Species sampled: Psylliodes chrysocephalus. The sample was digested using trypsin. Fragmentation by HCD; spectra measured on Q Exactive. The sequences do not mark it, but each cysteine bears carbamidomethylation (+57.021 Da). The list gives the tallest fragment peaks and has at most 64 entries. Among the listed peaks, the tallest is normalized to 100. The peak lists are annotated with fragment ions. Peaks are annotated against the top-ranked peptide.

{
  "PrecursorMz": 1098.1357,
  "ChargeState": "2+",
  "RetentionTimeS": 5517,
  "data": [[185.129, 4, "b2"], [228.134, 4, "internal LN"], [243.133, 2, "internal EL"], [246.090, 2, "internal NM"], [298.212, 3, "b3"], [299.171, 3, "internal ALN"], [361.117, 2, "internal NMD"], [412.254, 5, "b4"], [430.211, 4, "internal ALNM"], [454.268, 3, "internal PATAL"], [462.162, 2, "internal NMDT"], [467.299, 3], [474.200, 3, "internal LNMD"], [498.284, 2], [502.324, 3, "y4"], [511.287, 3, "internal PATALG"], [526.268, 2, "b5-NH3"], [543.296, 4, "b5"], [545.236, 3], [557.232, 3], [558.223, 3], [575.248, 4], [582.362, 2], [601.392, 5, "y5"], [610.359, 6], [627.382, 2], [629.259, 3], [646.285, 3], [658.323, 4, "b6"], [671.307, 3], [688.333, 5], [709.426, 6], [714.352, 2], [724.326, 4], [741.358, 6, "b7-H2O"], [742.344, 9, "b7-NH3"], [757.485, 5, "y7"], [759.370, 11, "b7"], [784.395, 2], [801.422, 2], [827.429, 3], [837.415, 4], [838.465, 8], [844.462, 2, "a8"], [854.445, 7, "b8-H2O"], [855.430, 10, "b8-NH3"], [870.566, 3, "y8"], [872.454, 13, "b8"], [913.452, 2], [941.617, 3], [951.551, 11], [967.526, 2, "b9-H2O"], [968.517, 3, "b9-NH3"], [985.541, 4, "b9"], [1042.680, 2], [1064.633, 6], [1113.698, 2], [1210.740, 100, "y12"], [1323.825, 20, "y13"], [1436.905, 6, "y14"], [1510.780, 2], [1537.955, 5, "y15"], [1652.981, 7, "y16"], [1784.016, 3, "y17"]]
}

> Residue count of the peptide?
The peptide has 21 residues.

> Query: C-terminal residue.
K (lysine).

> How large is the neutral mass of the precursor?
Mass (neutral) 2194.257 Da, computed as (m/z − 1.00728) × 2.

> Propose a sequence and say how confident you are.
LALNMDTLIPATALGVVELIK (confident, 99%)